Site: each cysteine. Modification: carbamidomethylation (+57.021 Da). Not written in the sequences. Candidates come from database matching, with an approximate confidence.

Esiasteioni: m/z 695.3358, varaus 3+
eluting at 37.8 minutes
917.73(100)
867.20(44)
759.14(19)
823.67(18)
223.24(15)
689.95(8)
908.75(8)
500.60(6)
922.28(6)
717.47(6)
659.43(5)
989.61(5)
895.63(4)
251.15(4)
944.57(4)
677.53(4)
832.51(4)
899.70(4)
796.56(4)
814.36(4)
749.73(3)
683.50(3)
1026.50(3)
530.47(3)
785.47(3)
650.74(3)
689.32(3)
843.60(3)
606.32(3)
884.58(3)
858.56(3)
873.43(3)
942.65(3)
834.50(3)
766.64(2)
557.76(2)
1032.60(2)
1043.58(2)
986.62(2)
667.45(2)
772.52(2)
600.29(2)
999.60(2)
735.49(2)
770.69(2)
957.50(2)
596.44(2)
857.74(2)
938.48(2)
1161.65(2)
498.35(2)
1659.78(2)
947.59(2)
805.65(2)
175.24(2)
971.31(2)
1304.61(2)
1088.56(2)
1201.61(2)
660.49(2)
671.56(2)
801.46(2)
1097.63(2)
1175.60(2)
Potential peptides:
#1 SYTSEESWDRAIELLER (firm)
PTMs: none | Elemental formula: C90H138N24O33 | Theoretical neutral mass: 2082.9858 Da | Precursor mass error: -0.1 ppm | Matched intensity: 60% | Backbone bonds with an ion: 12 of 16 | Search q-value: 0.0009 | Precursor neutral mass: 2082.986 Da
What each peak is:
- y1+, 175.24
- y4+, 530.47
- y5+, 659.43
- y6+, 772.52
- y7+, 843.60
- y8+, 999.60
- y9++, 557.76
- y12++, 759.14
- y13++, 823.67
- y14++, 867.20
- y15++, 917.73
- b2+, 251.15
- b14++, 834.50
- a2+, 223.24
- y5+ isotope, 660.49

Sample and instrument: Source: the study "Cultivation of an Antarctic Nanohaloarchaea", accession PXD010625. Sample conditions: run type: fraction series; organism: Candidatus Nanohaloarchaeum antarcticus with Halorubrum lacusprofundi (enrichment co-culture); material: cells (whole cell protein extract); extract: SDS-PAGE gel slice, in-gel trypsin digest; fraction: gel slice below 52 kDa. Digestion of the proteins employed trypsin. Data acquired on Orbitrap Fusion Lumos. Expect fragment mass errors of up to 0.5 m/z.